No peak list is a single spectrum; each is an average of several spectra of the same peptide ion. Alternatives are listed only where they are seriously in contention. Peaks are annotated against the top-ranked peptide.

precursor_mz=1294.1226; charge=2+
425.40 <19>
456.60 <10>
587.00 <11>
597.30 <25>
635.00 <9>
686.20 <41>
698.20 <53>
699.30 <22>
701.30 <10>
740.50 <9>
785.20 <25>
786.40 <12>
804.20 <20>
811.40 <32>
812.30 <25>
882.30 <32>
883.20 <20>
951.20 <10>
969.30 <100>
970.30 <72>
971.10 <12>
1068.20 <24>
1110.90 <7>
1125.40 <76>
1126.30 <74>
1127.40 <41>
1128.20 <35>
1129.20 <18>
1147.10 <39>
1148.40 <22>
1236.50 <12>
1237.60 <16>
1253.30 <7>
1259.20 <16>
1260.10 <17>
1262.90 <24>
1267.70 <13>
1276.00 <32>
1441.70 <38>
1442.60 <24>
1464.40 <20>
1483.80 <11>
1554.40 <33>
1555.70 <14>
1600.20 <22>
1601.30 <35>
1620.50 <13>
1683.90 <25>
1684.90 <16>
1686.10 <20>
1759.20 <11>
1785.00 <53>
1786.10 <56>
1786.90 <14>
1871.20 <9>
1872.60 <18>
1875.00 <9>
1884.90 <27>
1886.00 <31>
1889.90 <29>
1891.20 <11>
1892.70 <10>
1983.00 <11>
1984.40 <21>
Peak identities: y3 = 425.40, y5 = 597.30, b7-H2O = 686.20, y6 = 698.20, y6 M+1 = 699.30, b8-H2O = 785.20, y7 = 811.40, y8 = 882.30, y8 M+1 = 883.20, y9 = 969.30, y9 M+1 = 970.30, y21-H2O++ or y10 = 1068.20, y11 = 1125.40, y12-NH3 = 1236.50, y12 = 1253.30, y14 = 1441.70, y14 M+1 = 1442.60, y15 = 1554.40, y16 = 1683.90, y16 M+1 = 1684.90, y17 = 1785.00, y17 M+1 = 1786.10, b19 = 1889.90, y19 = 1983.00
Best hit: EM(ox)GTGLVVTELMGQGVSAITGDYSR
Estimated confidence: high, 99%
Modified residues: oxidation on M2; Explained intensity: 52%; Backbone bonds with an ion: 13 of 24; Stretches of unproven order: E1-L6, M12-G13, G15-V16, G21-D22, Y23-R25

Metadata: This one is from Escherichia coli. Fragmented by CID. MS2 resolution: low (0.5 m/z tolerance).